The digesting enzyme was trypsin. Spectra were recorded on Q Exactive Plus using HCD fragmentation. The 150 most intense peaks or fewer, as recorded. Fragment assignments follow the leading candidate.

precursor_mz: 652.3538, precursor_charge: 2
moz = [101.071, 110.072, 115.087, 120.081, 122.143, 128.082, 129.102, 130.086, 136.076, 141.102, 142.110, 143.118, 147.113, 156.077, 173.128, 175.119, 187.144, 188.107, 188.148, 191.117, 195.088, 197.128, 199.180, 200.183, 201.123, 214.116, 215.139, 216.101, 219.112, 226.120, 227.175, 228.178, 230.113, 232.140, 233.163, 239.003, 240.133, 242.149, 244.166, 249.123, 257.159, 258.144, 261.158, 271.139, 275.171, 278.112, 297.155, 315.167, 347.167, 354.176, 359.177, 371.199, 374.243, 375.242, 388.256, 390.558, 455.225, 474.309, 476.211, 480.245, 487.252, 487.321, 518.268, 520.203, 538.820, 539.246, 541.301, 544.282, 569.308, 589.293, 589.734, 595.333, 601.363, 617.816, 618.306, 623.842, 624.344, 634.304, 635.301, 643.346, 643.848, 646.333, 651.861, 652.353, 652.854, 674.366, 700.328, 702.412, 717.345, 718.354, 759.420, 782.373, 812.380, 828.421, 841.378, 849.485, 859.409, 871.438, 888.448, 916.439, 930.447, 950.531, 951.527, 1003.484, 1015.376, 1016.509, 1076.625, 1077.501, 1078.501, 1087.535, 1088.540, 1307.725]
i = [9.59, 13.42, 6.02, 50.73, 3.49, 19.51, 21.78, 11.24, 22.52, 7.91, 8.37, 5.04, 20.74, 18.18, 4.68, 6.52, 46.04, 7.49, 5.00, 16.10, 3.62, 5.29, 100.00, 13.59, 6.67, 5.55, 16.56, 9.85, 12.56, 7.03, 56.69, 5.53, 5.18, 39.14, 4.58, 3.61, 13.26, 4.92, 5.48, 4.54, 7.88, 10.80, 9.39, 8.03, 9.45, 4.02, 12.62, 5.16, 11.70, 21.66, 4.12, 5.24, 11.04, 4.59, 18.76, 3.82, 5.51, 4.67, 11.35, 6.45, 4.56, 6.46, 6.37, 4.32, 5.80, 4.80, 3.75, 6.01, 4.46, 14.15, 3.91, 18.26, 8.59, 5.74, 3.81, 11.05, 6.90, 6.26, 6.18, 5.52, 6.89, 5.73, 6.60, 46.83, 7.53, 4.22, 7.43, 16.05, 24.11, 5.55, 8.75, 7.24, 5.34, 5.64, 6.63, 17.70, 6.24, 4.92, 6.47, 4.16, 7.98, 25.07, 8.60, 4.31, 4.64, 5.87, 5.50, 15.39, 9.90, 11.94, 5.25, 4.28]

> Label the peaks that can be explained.
| m/z | ion |
|---|---|
| 147.11 | y1+ +K |
| 275.17 | y2+ +Q |
| 388.26 | y3+ +L |
| 487.32 | y4+ +V |
| 601.36 | y5+ +N |
| 702.41 | y6+ +T |
| 849.49 | y7+ +F |
| 950.53 | y8+ +T |
| 354.18 | b2+ +(pyro)-QK(gg) |
| 455.23 | b3+ +T |
| 916.44 | b7+ |
| 129.10 | y1-H2O+ |
| 130.09 | y1-NH3+ |
| 257.16 | y2-H2O+ |
| 258.14 | y2-NH3+ |
| 643.35 | prec-H2O++ |
| 643.85 | prec-NH3++ |
| 652.35 | prec++ |
| 297.16 | internal TNV-H2O |
| 315.17 | internal TNV |
| 101.07 | immonium Q |
| 120.08 | immonium F |
| 652.85 | prec++ 13C |
| 951.53 | y8+ 13C |

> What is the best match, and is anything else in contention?
(pyro)-QK(gg)TFTNVLQK, very strong

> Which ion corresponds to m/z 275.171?
Peak m/z 275.171 -> y2+: the last 2 residues (QK), charge 1+.

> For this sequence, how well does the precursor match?
The expected m/z is 652.3539, making the error -0.1 ppm.

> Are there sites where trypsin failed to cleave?
No.

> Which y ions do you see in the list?
y1, y2, y3, y4, y5, y6, y7 and y8.